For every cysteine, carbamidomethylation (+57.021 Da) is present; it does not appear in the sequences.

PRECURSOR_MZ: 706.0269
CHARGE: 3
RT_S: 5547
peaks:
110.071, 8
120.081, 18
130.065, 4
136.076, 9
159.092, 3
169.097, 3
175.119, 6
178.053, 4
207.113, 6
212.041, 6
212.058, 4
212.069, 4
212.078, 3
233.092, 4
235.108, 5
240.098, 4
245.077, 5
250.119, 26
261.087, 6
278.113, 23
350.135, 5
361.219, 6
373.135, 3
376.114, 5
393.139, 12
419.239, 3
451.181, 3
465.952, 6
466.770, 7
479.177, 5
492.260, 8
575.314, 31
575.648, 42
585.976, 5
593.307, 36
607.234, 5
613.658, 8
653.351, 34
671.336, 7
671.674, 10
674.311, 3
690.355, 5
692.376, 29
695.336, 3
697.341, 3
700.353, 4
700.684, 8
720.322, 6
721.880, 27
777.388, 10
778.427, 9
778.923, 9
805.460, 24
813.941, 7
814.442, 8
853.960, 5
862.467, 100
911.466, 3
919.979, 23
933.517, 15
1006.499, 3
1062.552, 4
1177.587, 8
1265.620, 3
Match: NYDPALHPFEVPREYIR (confidence 0.99)
Modifications: none
Calculated mass: 2115.0538 Da
Precursor mass error: +2.4 ppm
Cleavages seen: 8 of 16
From protein: DDB1- and CUL4-associated factor 13 (DCAF13, Q9NV06)
Location: 27-43
Organism: Homo sapiens
Order not fixed by the main ion series: N1-Y2, P8-E10, V11-I16
Peak labels:
y14++ 862.467
y14+++ isotope 575.648
y10++ 653.351
y14+++ 575.314
y11++ 721.880
a2 250.119
b2 278.113
y15++ 919.979
imm F 120.081
b3 393.139
y12++ isotope 778.923
imm Y 136.076
y12++ 778.427
y13++ isotope 814.442
y15+++ 613.658
imm H 110.071
precursor-NH3+++ isotope 700.684
y13++ 813.941
y7++ 466.770
b2-NH3 261.087
y1 175.119
y14-NH3++ 853.960
b3-NH3 376.114
precursor-NH3+++ 700.353
b6 674.311
y15-NH3++ 911.466
PALH internal 419.239
PA internal 169.097

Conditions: The sample is from Homo sapiens. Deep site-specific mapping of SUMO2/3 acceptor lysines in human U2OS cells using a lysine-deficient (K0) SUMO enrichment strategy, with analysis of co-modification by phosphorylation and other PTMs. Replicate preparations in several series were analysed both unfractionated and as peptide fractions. Sample details: strain: U2OS; material: cells; method: Q Exactive HF. Digested with trypsin. Peptide fragmentation: HCD.